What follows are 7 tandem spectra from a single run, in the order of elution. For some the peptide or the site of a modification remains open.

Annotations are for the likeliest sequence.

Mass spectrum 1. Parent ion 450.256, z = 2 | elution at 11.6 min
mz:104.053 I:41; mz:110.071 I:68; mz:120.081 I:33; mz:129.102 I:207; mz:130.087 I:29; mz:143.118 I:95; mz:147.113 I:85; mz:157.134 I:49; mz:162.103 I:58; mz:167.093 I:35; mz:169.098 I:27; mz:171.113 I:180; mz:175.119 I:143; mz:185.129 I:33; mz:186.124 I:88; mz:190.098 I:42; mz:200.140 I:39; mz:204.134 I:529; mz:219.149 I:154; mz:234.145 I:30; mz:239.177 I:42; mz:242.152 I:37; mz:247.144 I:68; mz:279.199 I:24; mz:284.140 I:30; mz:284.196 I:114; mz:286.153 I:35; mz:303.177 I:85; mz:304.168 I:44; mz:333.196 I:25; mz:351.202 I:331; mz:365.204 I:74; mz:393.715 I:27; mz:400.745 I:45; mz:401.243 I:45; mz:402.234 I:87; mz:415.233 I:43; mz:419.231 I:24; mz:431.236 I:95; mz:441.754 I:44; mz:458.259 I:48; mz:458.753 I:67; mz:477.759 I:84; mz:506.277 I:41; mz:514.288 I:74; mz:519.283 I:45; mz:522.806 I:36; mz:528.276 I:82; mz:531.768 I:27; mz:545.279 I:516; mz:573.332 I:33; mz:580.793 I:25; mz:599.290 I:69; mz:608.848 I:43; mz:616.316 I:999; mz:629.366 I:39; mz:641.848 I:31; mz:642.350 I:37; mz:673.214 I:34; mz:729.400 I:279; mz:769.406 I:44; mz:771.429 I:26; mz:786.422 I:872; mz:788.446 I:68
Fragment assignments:
143.12 → a2
157.13 → int. LA-28
171.11 → b2
175.12 → y1
185.13 → int. LA
242.15 → int. GLA
284.20 → b3
286.15 → y2-17
303.18 → y2
365.20 → y6(2+)
393.72 → y7(2+)
431.24 → y3
545.28 → y4
599.29 → y5-17
616.32 → y5
729.40 → y6
786.42 → y7
ID: LGLANQQR (near certain)
Cleavages seen: 7 of 7
Protein match: RNA helicase (Amuc_0808, B2UQA6)

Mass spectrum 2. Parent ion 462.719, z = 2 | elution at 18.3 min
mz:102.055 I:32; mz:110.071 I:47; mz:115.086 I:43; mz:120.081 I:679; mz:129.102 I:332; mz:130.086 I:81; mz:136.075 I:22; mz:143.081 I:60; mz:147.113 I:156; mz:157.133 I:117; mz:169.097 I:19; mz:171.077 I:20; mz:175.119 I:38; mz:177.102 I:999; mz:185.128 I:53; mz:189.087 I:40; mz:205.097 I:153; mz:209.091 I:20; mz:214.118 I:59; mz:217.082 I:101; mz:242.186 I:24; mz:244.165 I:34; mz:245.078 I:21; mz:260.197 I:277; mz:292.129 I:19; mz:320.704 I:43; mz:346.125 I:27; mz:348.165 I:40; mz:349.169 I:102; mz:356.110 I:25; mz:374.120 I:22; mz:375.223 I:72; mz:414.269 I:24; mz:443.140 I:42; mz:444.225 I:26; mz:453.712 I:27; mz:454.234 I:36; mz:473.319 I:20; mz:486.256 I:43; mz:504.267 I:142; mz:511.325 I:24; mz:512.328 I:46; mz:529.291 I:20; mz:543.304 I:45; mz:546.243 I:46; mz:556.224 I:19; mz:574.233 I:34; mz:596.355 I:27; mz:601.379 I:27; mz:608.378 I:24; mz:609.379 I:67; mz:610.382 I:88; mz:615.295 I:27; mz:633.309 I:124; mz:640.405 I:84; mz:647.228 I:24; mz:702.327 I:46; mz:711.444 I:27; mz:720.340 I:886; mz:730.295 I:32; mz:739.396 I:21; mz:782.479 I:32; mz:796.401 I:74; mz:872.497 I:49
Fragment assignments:
102.06 → E immonium
120.08 → F immonium
129.10 → y1-18
130.09 → y1-17
147.11 → y1
177.10 → a2
189.09 → int. SE-28
205.10 → b2
217.08 → int. SE
242.19 → y2-18
245.08 → int. ED
260.20 → y2
292.13 → b3
346.13 → int. SEE
356.11 → int. EED-18
374.12 → int. EED
375.22 → y3
453.71 → precursor-18(2+)
486.26 → y4-18
504.27 → y4
615.30 → y5-18
633.31 → y5
647.23 → b6-18
702.33 → y6-18
720.34 → y6
ID: GFSEEDLK (near certain)
Cleavages seen: 6 of 7
Protein match: Acyl-[acyl-carrier-protein]--UDP-N-acetylglucosamine O-acyltransferase (lpxA, B2ULY0)

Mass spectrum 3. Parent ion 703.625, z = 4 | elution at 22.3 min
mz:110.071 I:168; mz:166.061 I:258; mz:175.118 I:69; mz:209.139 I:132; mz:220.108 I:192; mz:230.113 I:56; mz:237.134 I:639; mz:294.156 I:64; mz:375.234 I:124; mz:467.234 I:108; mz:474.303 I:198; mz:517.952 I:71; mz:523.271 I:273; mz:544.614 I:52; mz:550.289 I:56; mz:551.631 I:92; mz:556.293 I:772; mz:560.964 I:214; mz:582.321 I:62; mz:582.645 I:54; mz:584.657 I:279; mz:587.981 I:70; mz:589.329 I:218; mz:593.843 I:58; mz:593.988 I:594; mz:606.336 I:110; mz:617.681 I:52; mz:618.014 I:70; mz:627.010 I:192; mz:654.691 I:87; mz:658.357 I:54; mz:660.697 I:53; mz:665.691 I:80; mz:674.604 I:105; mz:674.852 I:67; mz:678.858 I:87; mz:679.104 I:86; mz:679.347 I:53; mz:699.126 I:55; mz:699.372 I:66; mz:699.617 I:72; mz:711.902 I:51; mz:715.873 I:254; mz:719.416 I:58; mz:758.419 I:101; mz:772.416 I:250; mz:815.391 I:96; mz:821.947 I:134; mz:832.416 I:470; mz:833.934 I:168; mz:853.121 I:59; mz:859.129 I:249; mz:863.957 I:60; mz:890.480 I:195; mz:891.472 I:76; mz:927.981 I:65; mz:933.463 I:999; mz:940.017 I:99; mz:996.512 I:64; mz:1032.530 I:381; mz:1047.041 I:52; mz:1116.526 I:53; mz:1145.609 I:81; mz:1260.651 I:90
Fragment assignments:
110.07 → H immonium
175.12 → y1
209.14 → a2
230.11 → int. TQ
237.13 → b2
294.16 → b3
375.23 → y3
467.23 → y8(2+)
474.30 → y4
517.95 → b15(3+)
556.29 → b16(3+)
589.33 → y5
593.99 → b17(3+)
606.34 → b7
627.01 → b18(3+)
660.70 → b19(3+)
678.86 → y25(4+)
679.10 → y25(4+)+i
699.13 → precursor-18(4+)
699.37 → precursor-17(4+)
699.62 → precursor-17(4+)+i
711.90 → b14(2+)
719.42 → b8
815.39 → y7-17
832.42 → y7
833.93 → b16(2+)
859.13 → y24(3+)
890.48 → b17(2+)
927.98 → y16(2+)
933.46 → y8
940.02 → b18(2+)
996.51 → y17(2+)
1032.53 → y9
1047.04 → y18(2+)
1145.61 → y10
1260.65 → y11
ID: VHGGALALTHKSLHEDIVTQDDVSIR (near certain)
Cleavages seen: 17 of 25
Protein match: Transcriptional regulator, DeoR family (Amuc_0468, B2UNT6)

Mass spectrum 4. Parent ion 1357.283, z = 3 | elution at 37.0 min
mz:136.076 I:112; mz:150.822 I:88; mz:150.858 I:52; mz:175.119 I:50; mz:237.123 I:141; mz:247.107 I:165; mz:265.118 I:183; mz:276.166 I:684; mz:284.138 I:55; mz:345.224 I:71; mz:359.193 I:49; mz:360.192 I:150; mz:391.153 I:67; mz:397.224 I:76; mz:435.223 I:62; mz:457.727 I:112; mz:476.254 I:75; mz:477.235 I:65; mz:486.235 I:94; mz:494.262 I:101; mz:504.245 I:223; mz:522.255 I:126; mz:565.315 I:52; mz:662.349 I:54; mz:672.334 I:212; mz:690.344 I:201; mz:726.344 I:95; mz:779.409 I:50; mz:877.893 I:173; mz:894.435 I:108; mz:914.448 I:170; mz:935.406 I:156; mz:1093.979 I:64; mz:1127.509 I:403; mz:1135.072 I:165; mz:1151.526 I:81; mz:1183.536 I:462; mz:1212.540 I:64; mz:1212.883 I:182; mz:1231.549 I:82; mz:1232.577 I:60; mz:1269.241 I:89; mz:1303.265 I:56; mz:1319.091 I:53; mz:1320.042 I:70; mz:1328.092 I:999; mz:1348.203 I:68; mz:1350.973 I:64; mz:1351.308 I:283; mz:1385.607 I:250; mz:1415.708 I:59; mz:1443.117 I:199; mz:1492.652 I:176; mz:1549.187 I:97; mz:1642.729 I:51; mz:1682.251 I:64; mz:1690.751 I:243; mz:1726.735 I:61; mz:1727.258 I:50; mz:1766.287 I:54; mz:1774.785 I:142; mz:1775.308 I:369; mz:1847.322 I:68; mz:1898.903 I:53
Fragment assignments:
136.08 → Y immonium
175.12 → y1
237.12 → a2
247.11 → b2-18
265.12 → b2
276.17 → y2
284.14 → int. PW
359.19 → int. TLGS
360.19 → b3-18
397.22 → int. PWL
435.22 → b4
457.73 → y7(2+)
494.26 → a5
504.25 → b5-18
522.26 → b5
565.32 → int. PAPWL
662.35 → a7
672.33 → b7-18
690.34 → b7
726.34 → int. PWLVDD
877.89 → y14(2+)
914.45 → y7
935.41 → y15(2+)
1231.55 → y32(3+)
1269.24 → y33(3+)
1319.09 → y22-18(2+)
1328.09 → y22(2+)
1385.61 → y23(2+)
1443.12 → y24(2+)
1492.65 → y25(2+)
1549.19 → y26(2+)
1682.25 → y28-17(2+)
1690.75 → y28(2+)
1766.29 → y30-17(2+)
1774.79 → y30(2+)
ID: YTLGSPAPWLVDDPENKTTDDTTYMQTDFYGRDTR (very likely)
Cleavages seen: 15 of 34
Protein match: DUF4340 domain-containing protein (Amuc_0006, B2UL64)

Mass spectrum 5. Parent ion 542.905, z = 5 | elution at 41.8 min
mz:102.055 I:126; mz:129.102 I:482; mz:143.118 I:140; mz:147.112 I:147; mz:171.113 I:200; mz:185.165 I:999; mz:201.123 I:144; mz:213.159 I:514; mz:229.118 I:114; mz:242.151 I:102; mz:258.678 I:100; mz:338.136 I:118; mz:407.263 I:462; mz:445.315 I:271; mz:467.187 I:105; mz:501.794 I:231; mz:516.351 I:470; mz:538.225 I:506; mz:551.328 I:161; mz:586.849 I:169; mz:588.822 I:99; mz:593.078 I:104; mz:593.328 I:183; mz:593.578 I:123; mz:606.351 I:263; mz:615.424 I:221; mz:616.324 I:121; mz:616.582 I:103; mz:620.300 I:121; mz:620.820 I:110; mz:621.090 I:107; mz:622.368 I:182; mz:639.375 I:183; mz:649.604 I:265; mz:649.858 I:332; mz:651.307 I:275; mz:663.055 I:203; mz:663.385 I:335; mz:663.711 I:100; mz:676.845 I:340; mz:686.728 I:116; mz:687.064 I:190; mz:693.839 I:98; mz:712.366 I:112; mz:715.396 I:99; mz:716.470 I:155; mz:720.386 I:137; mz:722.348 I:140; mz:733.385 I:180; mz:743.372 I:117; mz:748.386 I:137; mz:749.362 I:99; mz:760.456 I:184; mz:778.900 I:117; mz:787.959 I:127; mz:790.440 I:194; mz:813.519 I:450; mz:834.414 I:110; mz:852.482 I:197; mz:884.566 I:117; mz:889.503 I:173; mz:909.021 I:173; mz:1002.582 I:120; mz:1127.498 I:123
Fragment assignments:
102.06 → E immonium
129.10 → y1-18
147.11 → y1
185.17 → a2
213.16 → b2
258.68 → y5(2+)
407.26 → y8(2+)
445.32 → y4
516.35 → y5
615.42 → y6
716.47 → y7
743.37 → b12(2+)
790.44 → y21(3+)
813.52 → y8
884.57 → y9
ID: LVEPEMMERIEKEIVAPTVAGLKK (very likely)
Cleavages seen: 10 of 23
Protein match: Phosphoribosylamine--glycine ligase (purD, B2UN65)
Apparently also in the isolation window: LGADTTKKHAEEALAAVLESIKEGVK (5+), giving b2 171.11, b3 242.15, y7 760.46, y8 889.50, y9 1002.58

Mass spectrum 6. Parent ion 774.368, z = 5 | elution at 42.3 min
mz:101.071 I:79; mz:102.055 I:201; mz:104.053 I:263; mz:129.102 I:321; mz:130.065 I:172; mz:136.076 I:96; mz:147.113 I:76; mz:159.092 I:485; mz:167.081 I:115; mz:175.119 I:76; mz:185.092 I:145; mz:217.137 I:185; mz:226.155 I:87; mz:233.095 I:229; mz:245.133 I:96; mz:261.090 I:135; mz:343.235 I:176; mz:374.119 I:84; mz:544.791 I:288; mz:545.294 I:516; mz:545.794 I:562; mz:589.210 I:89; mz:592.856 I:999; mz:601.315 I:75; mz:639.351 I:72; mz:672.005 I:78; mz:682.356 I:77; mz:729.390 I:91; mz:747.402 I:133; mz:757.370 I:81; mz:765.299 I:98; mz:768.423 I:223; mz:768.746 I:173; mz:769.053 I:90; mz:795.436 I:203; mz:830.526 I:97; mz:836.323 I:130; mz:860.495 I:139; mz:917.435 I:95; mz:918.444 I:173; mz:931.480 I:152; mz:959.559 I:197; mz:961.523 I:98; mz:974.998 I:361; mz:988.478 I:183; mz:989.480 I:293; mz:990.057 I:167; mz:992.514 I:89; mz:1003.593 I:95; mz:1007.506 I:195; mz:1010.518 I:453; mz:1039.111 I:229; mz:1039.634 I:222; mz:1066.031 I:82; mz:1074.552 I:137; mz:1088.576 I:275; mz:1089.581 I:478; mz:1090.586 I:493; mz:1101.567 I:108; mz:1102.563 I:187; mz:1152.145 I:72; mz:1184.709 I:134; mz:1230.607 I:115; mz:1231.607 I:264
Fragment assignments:
101.07 → Q immonium
102.06 → a1
104.05 → M immonium
129.10 → y1-18
147.11 → y1
159.09 → W immonium
233.10 → a2
261.09 → b2
343.24 → y3
374.12 → b3-18
589.21 → b5-18
592.86 → y10(2+)
729.39 → int. PKEFVQ
830.53 → y7
931.48 → y16(2+)
959.56 → y8
975.00 → y17(2+)
1010.52 → y18(2+)
1066.03 → y19-17(2+)
1074.55 → y19(2+)
1184.71 → y10
ID: EMMNTGWRVWENWQASGMDMKDPKEFVQLPVK (very likely)
Cleavages seen: 10 of 31
Protein match: Peptidase S11 D-alanyl-D-alanine carboxypeptidase 1 (Amuc_1480, B2UL29)

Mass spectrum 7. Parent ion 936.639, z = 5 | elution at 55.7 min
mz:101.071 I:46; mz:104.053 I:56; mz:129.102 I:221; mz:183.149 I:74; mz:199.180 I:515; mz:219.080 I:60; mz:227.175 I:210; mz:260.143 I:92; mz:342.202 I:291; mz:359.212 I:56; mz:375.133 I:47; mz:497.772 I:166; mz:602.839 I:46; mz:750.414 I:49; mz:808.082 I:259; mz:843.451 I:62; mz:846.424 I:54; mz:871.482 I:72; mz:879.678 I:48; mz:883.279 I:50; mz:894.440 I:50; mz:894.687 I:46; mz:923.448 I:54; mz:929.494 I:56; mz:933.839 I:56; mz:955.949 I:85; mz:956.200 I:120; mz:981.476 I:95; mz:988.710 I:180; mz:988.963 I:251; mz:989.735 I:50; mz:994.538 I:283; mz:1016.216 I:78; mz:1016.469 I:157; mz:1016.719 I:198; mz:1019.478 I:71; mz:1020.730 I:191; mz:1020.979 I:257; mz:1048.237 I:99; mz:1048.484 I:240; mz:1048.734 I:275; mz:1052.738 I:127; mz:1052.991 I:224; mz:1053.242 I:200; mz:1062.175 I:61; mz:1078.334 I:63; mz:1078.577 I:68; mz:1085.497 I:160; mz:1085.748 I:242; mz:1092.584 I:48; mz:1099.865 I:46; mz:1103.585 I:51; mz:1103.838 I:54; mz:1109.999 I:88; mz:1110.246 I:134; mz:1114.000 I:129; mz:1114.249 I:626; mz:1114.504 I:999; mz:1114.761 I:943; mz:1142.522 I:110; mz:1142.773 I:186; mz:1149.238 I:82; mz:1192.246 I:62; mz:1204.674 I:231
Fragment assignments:
101.07 → Q immonium
104.05 → M immonium
199.18 → a2
227.18 → b2
342.20 → b3
808.08 → y21(3+)
843.45 → y8
846.42 → y22(3+)
871.48 → y16(2+)
1019.48 → y27(3+)
1062.18 → y28(3+)
1099.87 → y29(3+)
ID: ILDMQQMMDEFLKDSAMDDYRMDDIIGRMNLTPGAAQMLR (toss-up)

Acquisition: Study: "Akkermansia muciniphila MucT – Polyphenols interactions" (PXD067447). The sample originates from Akkermansia muciniphila ATCC BAA-835. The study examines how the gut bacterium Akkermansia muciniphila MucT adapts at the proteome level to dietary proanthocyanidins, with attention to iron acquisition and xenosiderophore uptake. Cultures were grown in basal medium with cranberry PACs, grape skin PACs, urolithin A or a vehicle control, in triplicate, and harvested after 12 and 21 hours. Digestion of the proteins employed trypsin. Note that the data were acquired on Orbitrap Exploris 480 with HCD fragmentation.